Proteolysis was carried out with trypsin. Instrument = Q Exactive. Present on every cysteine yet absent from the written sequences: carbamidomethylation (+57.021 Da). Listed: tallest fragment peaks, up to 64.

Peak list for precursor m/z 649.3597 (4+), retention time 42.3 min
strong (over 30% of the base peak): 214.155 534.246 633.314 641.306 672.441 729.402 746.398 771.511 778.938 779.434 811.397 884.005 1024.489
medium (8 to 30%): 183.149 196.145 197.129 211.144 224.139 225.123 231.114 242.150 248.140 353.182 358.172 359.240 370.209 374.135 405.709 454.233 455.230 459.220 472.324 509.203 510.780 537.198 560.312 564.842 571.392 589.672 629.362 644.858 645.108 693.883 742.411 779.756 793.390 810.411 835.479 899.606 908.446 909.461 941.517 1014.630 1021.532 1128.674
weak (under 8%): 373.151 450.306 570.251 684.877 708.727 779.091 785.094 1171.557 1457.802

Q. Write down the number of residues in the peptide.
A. Length: 24 residues.

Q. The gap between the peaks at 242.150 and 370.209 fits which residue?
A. The step is 128.059; glutamine (Q) has residue mass 128.059 and matches it.

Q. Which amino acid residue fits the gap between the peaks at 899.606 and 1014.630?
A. Spacing 115.024 -> aspartate (D), residue mass 115.027.

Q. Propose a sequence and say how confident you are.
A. QLQTGGKDPLVAEENDKVTVIALR
Conf.: near certain, 99%

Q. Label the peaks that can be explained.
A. 359.240 y(3) +ALR; 472.324 y(4) +I; 571.392 y(5) +V; 672.441 y(6) +T; 771.511 y(7) +V; 899.606 y(8) +K; 450.306 y(8)++; 1014.630 y(9) +D; 1128.674 y(10) +N; 564.842 y(10)++; 629.362 y(11)++ +E; 693.883 y(12)++ +E; 1457.802 y(13) +A; 729.402 y(13)++; 778.938 y(14)++ +V; 835.479 y(15)++ +L; 884.005 y(16)++ +P; 589.672 y(16)+++; 941.517 y(17)++ +D; 708.727 y(20)+++ +GGK; 742.411 y(21)+++ +T; 785.094 y(22)+++ +Q; 242.150 b(2) +QL; 370.209 b(3) +Q; 684.877 y(12)-H2O++; 224.139 b(2)-H2O; 225.123 b(2)-NH3; 353.182 b(3)-NH3; 454.233 b(4)-NH3; 810.411 b(8)-H2O; 811.397 b(8)-NH3; 405.709 b(8)-H2O++; 908.446 b(9)-NH3; 1021.532 b(10)-NH3; 510.780 b(10)-H2O++; 560.312 b(11)-H2O++; 214.155 a(2); 644.858 precursor-H2O++++; 645.108 precursor-NH3++++; 183.149 int. PL-CO; 211.144 int. PL; 358.172 int. NDK; 779.434 y(14)++ isotope
Likely interfering peptide: QFDYLVNNMR/2 at m/z 650.31, with 534.246 y(4); 633.314 y(5); 746.398 y(6); 909.461 y(7); 1024.489 y(8); 1171.557 y(9)